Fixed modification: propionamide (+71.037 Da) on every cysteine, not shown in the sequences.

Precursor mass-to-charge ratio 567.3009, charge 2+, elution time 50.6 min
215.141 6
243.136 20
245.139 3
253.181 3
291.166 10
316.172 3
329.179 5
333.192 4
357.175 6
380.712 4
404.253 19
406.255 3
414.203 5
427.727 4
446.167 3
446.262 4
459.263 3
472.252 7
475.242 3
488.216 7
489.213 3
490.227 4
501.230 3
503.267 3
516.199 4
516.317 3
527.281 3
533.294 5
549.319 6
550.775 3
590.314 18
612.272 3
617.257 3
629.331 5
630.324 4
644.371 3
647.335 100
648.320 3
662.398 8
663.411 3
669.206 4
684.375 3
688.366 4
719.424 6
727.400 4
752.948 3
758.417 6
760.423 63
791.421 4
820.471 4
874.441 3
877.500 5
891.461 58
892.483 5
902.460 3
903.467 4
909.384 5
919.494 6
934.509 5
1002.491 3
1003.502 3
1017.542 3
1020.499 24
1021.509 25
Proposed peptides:
- IEMLGGELGSK 99%
PTMs: none
Intensity explained: 66%
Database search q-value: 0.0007
Neutral mass: 1132.587 Da
Cleavage: one end was not made by the enzyme
Order not shown by the fragments: G9-K11
Peak annotations:
215.141 6 a2
243.136 20 b2
245.139 3 n/a
253.181 3 n/a
291.166 10 y3
316.172 3 n/a
329.179 5 n/a
333.192 4 n/a
357.175 6 int(LGGE)
380.712 4 y8²⁺
404.253 19 y4
406.255 3 n/a
414.203 5 n/a
427.727 4 n/a
446.167 3 n/a
446.262 4 n/a
459.263 3 n/a
472.252 7 n/a
475.242 3 n/a
488.216 7 n/a
489.213 3 n/a
490.227 4 n/a
501.230 3 n/a
503.267 3 n/a
516.199 4 n/a
516.317 3 n/a
527.281 3 n/a
533.294 5 y5
549.319 6 n/a
550.775 3 n/a
590.314 18 y6
612.272 3 n/a
617.257 3 n/a
629.331 5 y7-H2O
630.324 4 n/a
644.371 3 n/a
647.335 100 y7
648.320 3 n/a
662.398 8 n/a
663.411 3 n/a
669.206 4 n/a
684.375 3 n/a
688.366 4 n/a
719.424 6 n/a
727.400 4 n/a
752.948 3 n/a
758.417 6 n/a
760.423 63 y8
791.421 4 n/a
820.471 4 n/a
874.441 3 y9-NH3
877.500 5 n/a
891.461 58 y9
892.483 5 n/a
902.460 3 n/a
903.467 4 n/a
909.384 5 n/a
919.494 6 n/a
934.509 5 n/a
1002.491 3 y10-H2O
1003.502 3 y10-H2O isotope
1017.542 3 n/a
1020.499 24 y10
1021.509 25 y10 isotope

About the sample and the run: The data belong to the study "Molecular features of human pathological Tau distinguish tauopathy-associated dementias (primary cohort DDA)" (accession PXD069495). Sampled organism(s): Homo sapiens. Sample details: material: cerebral cortex; clinical group: Alzheimer disease; extract: sarkosyl-insoluble fraction. Digested with trypsin. Mass spectrometer used: timsTOF Pro.